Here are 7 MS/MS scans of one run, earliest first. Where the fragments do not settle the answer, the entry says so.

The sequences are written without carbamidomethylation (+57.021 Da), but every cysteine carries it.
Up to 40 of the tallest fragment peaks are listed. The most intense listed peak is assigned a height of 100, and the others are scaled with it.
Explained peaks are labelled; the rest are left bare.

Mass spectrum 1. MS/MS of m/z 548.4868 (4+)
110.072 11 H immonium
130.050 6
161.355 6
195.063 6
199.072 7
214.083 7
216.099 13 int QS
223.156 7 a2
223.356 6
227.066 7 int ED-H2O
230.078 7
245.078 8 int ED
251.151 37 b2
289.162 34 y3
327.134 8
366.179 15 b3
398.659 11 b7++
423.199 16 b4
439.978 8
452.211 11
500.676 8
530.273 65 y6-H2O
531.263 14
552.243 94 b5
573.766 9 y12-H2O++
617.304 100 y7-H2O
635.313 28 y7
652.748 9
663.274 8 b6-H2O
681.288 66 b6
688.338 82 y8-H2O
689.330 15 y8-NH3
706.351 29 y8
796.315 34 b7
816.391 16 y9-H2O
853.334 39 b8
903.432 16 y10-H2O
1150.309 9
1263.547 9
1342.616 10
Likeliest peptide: HLDGEEDGSSDQSQASGTTGGR (strong, 90%)
Source protein: Melanoma-associated antigen D2 (MAGED2, Q9UNF1)
Location: 182-203

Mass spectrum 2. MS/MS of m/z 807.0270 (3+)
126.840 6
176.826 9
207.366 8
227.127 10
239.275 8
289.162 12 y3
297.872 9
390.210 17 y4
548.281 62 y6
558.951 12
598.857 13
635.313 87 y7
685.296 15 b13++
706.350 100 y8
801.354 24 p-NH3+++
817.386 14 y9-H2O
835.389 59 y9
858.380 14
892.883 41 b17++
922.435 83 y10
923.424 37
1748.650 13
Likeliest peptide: VKHLDGEEDGSSDQSQ(deam)ASGTTGGR (strong, 90%)
Source protein: Melanoma-associated antigen D2 (MAGED2, Q9UNF1)
Location: 180-203

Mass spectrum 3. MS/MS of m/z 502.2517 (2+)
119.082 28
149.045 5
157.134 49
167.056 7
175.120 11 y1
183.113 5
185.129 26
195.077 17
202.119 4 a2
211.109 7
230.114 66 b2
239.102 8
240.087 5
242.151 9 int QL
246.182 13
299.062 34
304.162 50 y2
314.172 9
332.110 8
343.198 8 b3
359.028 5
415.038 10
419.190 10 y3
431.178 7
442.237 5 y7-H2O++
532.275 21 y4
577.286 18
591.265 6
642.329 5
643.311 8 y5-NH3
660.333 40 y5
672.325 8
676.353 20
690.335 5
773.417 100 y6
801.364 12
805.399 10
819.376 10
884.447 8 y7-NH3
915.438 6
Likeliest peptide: TQLQLDER at M+1 (strong, 90%)
Source protein: Tricarboxylate transport protein, mitochondrial (SLC25A1, P53007)
Location: 51-58

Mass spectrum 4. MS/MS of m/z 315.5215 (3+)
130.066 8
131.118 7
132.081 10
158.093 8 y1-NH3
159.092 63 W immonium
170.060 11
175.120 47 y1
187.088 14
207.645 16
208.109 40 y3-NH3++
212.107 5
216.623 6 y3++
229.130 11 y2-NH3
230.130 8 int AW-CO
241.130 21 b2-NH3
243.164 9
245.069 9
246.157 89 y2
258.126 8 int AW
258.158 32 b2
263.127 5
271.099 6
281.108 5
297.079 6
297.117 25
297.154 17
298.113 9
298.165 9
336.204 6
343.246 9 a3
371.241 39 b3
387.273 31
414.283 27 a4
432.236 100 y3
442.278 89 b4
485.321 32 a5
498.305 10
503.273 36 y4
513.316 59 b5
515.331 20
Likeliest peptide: TRLAAWAR (very strong, 99%)
Source protein: Melanoma-associated antigen D2 (MAGED2, Q9UNF1)
Location: 232-239

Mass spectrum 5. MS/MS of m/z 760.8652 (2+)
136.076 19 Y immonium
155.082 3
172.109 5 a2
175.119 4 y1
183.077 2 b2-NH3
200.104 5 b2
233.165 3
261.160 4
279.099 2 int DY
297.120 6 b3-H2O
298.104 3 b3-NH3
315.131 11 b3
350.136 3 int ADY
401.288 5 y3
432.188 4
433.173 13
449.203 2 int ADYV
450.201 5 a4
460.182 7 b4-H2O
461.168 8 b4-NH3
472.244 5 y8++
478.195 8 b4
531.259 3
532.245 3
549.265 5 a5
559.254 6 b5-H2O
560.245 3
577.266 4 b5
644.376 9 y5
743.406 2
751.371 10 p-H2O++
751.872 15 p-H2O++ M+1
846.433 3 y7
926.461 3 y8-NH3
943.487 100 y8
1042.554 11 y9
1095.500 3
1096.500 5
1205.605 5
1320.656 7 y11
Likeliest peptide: QADYVPSDQDLLR at M+1 (strong, 90%)
Source protein: Guanine nucleotide-binding protein G(s) subunit alpha isoforms short (GNAS, P63092)
Location: 187-199

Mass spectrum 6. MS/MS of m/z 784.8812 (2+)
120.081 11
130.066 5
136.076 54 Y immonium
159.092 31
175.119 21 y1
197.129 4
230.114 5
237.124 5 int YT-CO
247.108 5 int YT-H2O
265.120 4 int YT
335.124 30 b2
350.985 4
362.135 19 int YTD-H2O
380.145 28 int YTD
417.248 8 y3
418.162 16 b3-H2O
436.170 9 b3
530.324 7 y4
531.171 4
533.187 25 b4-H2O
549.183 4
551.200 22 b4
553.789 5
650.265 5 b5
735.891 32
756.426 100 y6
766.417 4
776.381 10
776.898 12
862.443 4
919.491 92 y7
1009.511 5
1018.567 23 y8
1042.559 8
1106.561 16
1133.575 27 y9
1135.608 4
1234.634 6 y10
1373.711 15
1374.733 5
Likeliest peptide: (ac)-EYTDVYPEIIER (very strong, 99%)

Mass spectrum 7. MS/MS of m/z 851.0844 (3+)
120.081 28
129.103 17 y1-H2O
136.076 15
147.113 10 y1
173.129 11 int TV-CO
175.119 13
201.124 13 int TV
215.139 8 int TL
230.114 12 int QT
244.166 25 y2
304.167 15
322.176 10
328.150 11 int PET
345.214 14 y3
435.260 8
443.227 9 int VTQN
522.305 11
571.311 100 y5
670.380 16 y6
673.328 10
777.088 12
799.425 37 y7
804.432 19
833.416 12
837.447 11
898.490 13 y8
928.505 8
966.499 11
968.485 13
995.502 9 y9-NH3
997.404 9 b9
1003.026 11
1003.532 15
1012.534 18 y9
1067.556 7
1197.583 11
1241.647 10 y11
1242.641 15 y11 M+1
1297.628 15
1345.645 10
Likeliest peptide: DSSSMM(ox)QTLLTVTQNVEVPETPK (weak, 45%); alternatively DSSSM(ox)MQTLLTVTQNVEVPETPK (weak, 45%)
The fragments leave the site open.
Source protein: Melanoma-associated antigen D2 (MAGED2, Q9UNF1)
Location: 22-44

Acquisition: Taxon: Homo sapiens. Enzymatic digestion was performed using trypsin. Fragmentation used: HCD.